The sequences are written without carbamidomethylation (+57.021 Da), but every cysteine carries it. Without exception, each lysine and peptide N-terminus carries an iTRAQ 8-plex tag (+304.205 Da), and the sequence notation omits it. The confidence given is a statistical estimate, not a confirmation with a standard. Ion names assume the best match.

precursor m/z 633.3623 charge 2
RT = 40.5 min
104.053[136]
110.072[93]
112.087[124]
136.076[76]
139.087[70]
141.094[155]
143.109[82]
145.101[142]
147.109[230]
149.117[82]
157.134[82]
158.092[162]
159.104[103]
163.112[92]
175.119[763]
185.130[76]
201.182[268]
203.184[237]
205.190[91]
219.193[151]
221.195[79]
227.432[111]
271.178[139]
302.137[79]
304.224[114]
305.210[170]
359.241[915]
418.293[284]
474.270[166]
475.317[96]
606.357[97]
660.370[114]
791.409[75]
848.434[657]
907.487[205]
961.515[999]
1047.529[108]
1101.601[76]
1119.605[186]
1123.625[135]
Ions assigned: 175.119 (y1), 359.241 (y3), 474.270 (y4), 660.370 (y6), 791.409 (y7), 848.434 (y8), 418.293 (b1), 475.317 (b2), 606.357 (b3), 907.487 (b6), 158.092 (y1-NH3), 271.178 (y2-NH3), 961.515 (b7-NH3), 157.134 (int AI-CO), 185.130 (int AI), 302.137 (int SVN(+0.98)), 104.053 (imm. M), 112.087 (imm. R-NH3)
Leading candidate: IGMSVN(+0.98)AIR
Conf.: 99%
Lower-ranked matches: none in contention
Molecular formula: C47[13C]7H96N15[15N]O16S
Precursor mass error: -1.2 ppm
Matched intensity: 64%
Cleavages seen: 6 of 8
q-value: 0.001
Precursor neutral mass: 1264.710 Da
Order taken from the database: S4-V5, A7-I8

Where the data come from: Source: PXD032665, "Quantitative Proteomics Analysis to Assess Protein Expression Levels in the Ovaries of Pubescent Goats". This one is from Capra hircus. Experimental condition: strain: Anhui white goat; material: ovary; itraq mix: prepubertal and pubertal ovaries. The peptides come from proteins digested with trypsin. Instrument used: Q Exactive HF.